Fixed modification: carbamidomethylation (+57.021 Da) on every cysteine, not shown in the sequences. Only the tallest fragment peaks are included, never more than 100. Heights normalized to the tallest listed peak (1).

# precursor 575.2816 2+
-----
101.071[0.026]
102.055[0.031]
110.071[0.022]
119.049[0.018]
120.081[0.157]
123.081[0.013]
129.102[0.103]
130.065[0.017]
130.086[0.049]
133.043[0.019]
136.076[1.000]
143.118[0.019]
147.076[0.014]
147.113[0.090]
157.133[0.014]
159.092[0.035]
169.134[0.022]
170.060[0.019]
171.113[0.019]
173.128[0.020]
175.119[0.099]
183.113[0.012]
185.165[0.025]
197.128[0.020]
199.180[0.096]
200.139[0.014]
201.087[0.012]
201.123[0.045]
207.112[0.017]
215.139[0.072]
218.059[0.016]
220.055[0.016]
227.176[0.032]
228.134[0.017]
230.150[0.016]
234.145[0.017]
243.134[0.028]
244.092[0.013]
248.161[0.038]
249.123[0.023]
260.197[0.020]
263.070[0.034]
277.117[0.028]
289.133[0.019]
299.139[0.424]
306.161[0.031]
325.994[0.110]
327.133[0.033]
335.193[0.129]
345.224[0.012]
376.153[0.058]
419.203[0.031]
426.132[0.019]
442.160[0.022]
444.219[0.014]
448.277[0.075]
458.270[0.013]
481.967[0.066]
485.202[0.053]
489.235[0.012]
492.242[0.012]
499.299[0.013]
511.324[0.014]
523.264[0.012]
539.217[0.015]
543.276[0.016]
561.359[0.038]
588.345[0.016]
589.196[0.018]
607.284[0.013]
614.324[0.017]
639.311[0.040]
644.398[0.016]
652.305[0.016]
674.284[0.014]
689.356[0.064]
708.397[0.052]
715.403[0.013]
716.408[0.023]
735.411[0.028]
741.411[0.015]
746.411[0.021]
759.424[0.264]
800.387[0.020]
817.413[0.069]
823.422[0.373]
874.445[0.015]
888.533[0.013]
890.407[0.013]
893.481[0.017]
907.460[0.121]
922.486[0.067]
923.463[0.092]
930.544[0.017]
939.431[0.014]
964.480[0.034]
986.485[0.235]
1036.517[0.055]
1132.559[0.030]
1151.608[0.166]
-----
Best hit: YYDM(ox)ILSTK
Match probability: 0.90
Also possible: none
Chemical formula: C52H80N10O17S
Intensity explained: 60%
Measured neutral mass: 1148.549 Da
Fragment matches: 129.102 = y1-H2O, 130.086 = y1-NH3, 136.076 = immonium Y, 147.113 = y1, 173.128 = int LS-CO, 183.113 = int LS-H2O, 199.180 = int IL-CO, 201.123 = int LS, 227.176 = int IL, 230.150 = y2-H2O, 248.161 = y2, 263.070 = int DM(ox), 299.139 = a2, 327.133 = b2, 335.193 = y3, 376.153 = int DM(ox)I, 426.132 = int YDM(ox), 442.160 = b3, 448.277 = y4, 489.235 = int DM(ox)IL, 539.217 = int YDM(ox)I, 543.276 = precursor-CH4SO²⁺, 561.359 = y5, 589.196 = b4, 644.398 = y6-CH4SO, 708.397 = y6, 759.424 = y7-CH4SO, 823.422 = y7, 922.486 = y8-CH4SO, 986.485 = y8

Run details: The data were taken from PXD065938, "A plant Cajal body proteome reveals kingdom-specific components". Organism: Nicotiana benthamiana. Recorded for this sample: material: leaf nuclear fractions and isolated Cajal bodies; extract: fluorescence-activated sorted nuclei and particles, crosslink reversed; method: label-free, Orbitrap Exploris 480, top20 HCD; pooled peak list. Enzyme: trypsin. Where isotope peaks gave a fragment's charge, it was converted to its singly charged m/z.